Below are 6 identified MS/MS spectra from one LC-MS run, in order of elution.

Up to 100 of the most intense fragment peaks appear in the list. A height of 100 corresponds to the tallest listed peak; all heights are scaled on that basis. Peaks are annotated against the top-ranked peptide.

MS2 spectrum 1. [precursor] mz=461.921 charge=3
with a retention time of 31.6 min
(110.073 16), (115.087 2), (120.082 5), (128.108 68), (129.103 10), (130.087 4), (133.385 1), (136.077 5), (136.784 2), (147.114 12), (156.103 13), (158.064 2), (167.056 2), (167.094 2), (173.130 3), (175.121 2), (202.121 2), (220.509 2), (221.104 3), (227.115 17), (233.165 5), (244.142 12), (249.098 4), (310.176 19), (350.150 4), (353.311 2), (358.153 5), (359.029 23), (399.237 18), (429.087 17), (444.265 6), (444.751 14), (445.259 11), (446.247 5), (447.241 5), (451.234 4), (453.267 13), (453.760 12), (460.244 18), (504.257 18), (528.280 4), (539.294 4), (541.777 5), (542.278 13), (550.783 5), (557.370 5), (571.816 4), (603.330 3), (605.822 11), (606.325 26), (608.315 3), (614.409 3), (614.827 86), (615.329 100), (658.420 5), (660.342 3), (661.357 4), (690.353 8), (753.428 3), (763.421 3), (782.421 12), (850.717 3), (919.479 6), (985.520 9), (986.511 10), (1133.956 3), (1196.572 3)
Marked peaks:
m/z 110.073: Imm-H
m/z 128.108: a1
m/z 129.103: y1-H2O
m/z 130.087: y1-NH3
m/z 136.077: Imm-Y
m/z 147.114: y1
m/z 156.103: b1
m/z 244.142: SR internal
m/z 310.176: y2
m/z 358.153: GHY internal
m/z 399.237: b3
m/z 447.241: y3
m/z 504.257: y4
m/z 603.330: y5
m/z 605.822: y11-H2O++
m/z 606.325: y11-NH3++
m/z 614.827: y11++
m/z 615.329: y11++ M+1
m/z 690.353: y6
m/z 763.421: b7-H2O
m/z 985.520: y9
First choice: [Acetyl]-ISRPPTSVGHYK (confident)

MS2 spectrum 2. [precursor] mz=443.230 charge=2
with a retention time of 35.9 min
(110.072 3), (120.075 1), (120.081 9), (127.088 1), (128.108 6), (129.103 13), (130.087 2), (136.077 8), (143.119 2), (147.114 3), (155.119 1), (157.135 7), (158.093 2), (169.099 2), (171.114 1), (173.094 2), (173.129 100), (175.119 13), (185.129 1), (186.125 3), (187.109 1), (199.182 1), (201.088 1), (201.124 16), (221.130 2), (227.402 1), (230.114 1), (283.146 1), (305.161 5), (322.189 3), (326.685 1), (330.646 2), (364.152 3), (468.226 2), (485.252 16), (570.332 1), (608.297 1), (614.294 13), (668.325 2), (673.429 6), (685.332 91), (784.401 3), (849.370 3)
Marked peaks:
m/z 120.081: Imm-F
m/z 136.077: Imm-Y
m/z 143.119: VA-CO internal
m/z 158.093: y1-NH3
m/z 171.114: VA internal
m/z 173.094: AQ[Deamidated]-CO internal
m/z 173.129: a2
m/z 175.119: y1
m/z 201.088: AQ[Deamidated] internal
m/z 201.124: b2
m/z 305.161: y2-NH3
m/z 322.189: y2
m/z 364.152: AQ[Deamidated]Y internal
m/z 468.226: y3-NH3
m/z 485.252: y3
m/z 614.294: y4
m/z 685.332: y5
m/z 784.401: y6
First choice: TVAQ[Deamidated]YFR (confident)

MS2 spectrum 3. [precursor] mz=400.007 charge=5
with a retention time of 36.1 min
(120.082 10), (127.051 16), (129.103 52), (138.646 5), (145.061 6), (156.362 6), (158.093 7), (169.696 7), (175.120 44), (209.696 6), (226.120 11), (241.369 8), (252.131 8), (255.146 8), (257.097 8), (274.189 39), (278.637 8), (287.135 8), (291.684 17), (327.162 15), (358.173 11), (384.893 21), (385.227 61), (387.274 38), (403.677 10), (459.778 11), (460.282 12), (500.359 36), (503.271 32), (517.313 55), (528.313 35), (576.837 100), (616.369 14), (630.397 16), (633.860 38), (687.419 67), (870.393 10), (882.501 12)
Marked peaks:
m/z 120.082: Imm-F
m/z 145.061: a2
m/z 158.093: y1-NH3
m/z 175.120: y1
m/z 274.189: y2
m/z 358.173: b4
m/z 384.893: y9+++
m/z 387.274: y3
m/z 459.778: y7++
m/z 460.282: y7++ M+1
m/z 500.359: y4
m/z 528.313: y8++
m/z 576.837: y9++
m/z 633.860: y10++
First choice: GDKGNEENPHRFDLLVR (confident)

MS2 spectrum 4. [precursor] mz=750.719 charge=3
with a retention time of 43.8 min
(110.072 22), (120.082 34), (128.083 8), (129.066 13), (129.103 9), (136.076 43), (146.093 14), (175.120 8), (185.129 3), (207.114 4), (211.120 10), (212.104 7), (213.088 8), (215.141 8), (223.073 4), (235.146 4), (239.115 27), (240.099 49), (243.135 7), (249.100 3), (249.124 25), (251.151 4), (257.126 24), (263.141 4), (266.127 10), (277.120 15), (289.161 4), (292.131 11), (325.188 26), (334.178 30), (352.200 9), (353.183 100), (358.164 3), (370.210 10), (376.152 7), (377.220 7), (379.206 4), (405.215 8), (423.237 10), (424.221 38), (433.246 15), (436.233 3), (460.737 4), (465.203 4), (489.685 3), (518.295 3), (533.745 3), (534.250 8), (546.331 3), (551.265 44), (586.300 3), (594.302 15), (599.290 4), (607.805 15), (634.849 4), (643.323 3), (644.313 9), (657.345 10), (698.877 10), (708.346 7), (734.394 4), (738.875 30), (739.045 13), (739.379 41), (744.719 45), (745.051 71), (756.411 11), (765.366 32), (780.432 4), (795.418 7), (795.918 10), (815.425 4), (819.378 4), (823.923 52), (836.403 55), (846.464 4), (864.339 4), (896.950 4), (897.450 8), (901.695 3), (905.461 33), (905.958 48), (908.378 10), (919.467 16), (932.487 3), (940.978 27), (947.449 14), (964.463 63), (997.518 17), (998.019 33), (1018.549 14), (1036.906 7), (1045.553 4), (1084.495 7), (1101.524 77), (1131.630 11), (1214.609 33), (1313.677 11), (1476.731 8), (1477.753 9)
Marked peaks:
m/z 110.072: Imm-H
m/z 120.082: Imm-F
m/z 129.066: AG internal
m/z 136.076: Imm-Y
m/z 175.120: y1
m/z 185.129: LA internal
m/z 235.146: YV-CO internal
m/z 239.115: b2-H2O
m/z 240.099: b2-NH3
m/z 249.124: TF internal
m/z 251.151: IH internal
m/z 257.126: b2
m/z 263.141: YV internal
m/z 266.127: HQ internal
m/z 289.161: y2
m/z 292.131: AYG internal
m/z 334.178: YGI internal
m/z 352.200: b3-H2O
m/z 353.183: b3-NH3
m/z 370.210: b3
m/z 405.215: LAYG internal
m/z 423.237: b4-H2O
m/z 424.221: b4-NH3
m/z 433.246: GIYV internal
m/z 436.233: y3
m/z 551.265: y10++
m/z 586.300: b5-H2O
m/z 594.302: y5
m/z 599.290: y11-NH3++
m/z 607.805: y11++
m/z 634.849: b11-H2O++
m/z 643.323: b6-H2O
m/z 644.313: b6-NH3
m/z 657.345: y12++
m/z 698.877: b12-H2O++
m/z 708.346: y6
m/z 734.394: b13-H2O++
m/z 738.875: y13++
m/z 739.379: y13++ M+1
m/z 744.719: parent-H2O+++
m/z 745.051: parent-NH3+++
m/z 756.411: b7-H2O
m/z 765.366: y7
m/z 795.418: y14++
m/z 795.918: y14++ M+1
m/z 819.378: y8-NH3
m/z 823.923: y15++
m/z 836.403: y8
m/z 896.950: y16-NH3++
m/z 897.450: y16-NH3++ M+1
m/z 905.461: y16++
m/z 905.958: y16++ M+1
m/z 919.467: b8-H2O
m/z 940.978: y17++
m/z 964.463: y9
m/z 997.518: y18++
m/z 998.019: y18++ M+1
m/z 1018.549: b9-H2O
m/z 1084.495: y10-NH3
m/z 1101.524: y10
m/z 1131.630: b10-H2O
m/z 1214.609: y11
m/z 1313.677: y12
m/z 1476.731: y13
First choice: QQLAYGIYVIHQAGNGTFNR (confident)

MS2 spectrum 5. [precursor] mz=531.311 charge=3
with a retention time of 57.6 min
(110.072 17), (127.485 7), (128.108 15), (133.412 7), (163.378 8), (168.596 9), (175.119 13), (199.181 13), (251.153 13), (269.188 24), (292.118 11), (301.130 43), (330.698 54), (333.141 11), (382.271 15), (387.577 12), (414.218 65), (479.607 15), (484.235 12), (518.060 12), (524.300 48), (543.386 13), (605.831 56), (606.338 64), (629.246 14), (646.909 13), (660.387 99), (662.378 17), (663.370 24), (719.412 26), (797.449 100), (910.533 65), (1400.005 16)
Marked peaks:
m/z 110.072: Imm-H
m/z 128.108: a1
m/z 175.119: y1
m/z 251.153: HL internal
m/z 269.188: b2
m/z 301.130: YH internal
m/z 330.698: y5++
m/z 382.271: b3
m/z 414.218: LYH internal
m/z 524.300: y8++
m/z 605.831: y9++
m/z 606.338: y9++ M+1
m/z 660.387: y5
m/z 662.378: y10++
m/z 797.449: y6
m/z 910.533: y7
First choice: [Acetyl]-LLLYHLHPFLQR (confident)

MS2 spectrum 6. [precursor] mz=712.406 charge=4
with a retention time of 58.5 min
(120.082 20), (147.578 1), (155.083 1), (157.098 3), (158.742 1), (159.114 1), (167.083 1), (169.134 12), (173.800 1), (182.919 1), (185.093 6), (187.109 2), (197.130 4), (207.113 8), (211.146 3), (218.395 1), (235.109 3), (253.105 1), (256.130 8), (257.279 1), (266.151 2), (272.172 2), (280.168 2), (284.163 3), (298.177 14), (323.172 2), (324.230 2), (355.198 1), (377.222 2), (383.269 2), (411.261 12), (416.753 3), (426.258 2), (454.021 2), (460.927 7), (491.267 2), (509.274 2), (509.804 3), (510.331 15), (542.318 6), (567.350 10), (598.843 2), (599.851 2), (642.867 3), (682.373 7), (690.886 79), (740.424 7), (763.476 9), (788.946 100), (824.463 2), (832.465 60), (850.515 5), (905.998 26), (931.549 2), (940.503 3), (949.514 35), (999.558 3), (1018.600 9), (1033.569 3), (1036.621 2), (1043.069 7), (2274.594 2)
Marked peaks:
m/z 120.082: Imm-F
m/z 155.083: GP internal
m/z 157.098: a2
m/z 159.114: VS-CO internal
m/z 167.083: b2-H2O
m/z 169.134: PV-CO internal
m/z 185.093: b2
m/z 187.109: VS internal
m/z 197.130: PV internal
m/z 207.113: SF-CO internal
m/z 211.146: PL internal
m/z 235.109: SF internal
m/z 266.151: PVS-H2O internal
m/z 272.172: y2
m/z 280.168: b3-H2O
m/z 284.163: PVS internal
m/z 298.177: b3
m/z 324.230: PLL internal
m/z 383.269: a4
m/z 411.261: b4
m/z 460.927: y12+++
m/z 510.331: b5
m/z 542.318: y4
m/z 567.350: b6
m/z 598.843: y10++
m/z 682.373: y12-NH3++
m/z 690.886: y12++
m/z 740.424: y13++
m/z 763.476: b8
m/z 788.946: y14++
m/z 832.465: y15++
m/z 850.515: b9
m/z 905.998: y16++
m/z 940.503: y17-H2O++
m/z 949.514: y17++
m/z 1018.600: b11-H2O
m/z 1033.569: y19-H2O++
First choice: SPLLVGPVSVSFSPVPSLAEIVERNPR (confident)

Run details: Sampled organism(s): Homo sapiens. Peptides were produced with trypsin as the protease. Peptide fragmentation: HCD.